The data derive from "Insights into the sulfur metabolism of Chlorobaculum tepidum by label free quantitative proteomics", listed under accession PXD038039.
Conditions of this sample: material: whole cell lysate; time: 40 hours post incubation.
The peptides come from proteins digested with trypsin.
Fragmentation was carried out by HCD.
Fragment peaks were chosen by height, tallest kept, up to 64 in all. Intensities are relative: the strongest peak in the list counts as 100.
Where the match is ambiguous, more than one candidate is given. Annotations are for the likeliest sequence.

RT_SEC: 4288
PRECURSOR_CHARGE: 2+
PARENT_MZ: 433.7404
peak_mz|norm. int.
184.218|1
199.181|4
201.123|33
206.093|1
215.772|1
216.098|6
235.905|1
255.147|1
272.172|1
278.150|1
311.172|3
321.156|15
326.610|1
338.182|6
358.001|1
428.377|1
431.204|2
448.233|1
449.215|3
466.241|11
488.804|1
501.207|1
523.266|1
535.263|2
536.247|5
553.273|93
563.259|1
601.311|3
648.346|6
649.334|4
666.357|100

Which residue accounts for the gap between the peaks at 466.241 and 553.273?
Peak-to-peak difference 87.032; matches serine (S), residue mass 87.032.

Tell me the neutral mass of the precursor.
Neutral mass: 865.466 Da; formula: (m/z − 1.00728) × 2.

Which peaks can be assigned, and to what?
y2 +YR = 338.18, y3 +Q = 466.24, y4 +S = 553.27, y5 +I = 666.36, b2 +SL = 201.12, y2-NH3 = 321.16, y3-H2O = 448.23, y3-NH3 = 449.22, y4-H2O = 535.26, y4-NH3 = 536.25, y5-H2O = 648.35, y5-NH3 = 649.33, internal SQ = 216.10

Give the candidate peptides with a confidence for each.
#1 SLISQYR (prob. 99%)

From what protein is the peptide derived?
Aconitate hydratase B (acn, Q8KEY9), residues 2 to 8.

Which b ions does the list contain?
b2.

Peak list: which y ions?
y2, y3, y4 and y5.